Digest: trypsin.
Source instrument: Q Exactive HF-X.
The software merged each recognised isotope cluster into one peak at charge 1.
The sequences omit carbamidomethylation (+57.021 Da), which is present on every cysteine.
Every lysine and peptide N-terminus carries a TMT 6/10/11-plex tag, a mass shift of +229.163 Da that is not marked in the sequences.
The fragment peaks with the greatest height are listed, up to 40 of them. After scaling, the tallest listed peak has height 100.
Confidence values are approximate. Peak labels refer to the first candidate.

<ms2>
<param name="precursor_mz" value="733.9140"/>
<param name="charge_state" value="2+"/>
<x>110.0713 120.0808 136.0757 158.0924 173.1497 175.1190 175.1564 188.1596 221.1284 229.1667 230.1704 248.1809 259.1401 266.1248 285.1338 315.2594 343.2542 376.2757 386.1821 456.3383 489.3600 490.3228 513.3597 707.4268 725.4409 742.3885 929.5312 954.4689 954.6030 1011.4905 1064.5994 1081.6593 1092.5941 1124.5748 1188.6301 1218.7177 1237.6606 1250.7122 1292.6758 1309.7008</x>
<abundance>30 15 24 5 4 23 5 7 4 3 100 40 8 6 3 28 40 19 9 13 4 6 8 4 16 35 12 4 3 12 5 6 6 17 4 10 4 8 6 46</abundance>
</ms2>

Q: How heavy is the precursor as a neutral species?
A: Result 1465.813 Da; calc: (m/z − 1.00728) × 2.

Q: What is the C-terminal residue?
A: It is arginine (R).

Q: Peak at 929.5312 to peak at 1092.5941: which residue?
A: The observed gap, 163.0629, agrees with the residue mass of tyrosine (Y), 163.0633.

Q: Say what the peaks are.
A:
175.12: y1 +R
742.39: y6
954.47: y8 +PD
1011.49: y9 +G
1124.57: y10 +L
343.25: b1 +I
456.34: b2 +L
513.36: b3 +G
725.44: b5 +PD
929.53: b7 +FG
1092.59: b8 +Y
158.09: y1-NH3
259.14: y2-NH3
707.43: b5-H2O
315.26: a1
1064.60: a8
120.08: immonium F
136.08: immonium Y
230.17: whole tag

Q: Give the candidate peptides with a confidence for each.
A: ILGPDFGYVTR (prob. 0.95)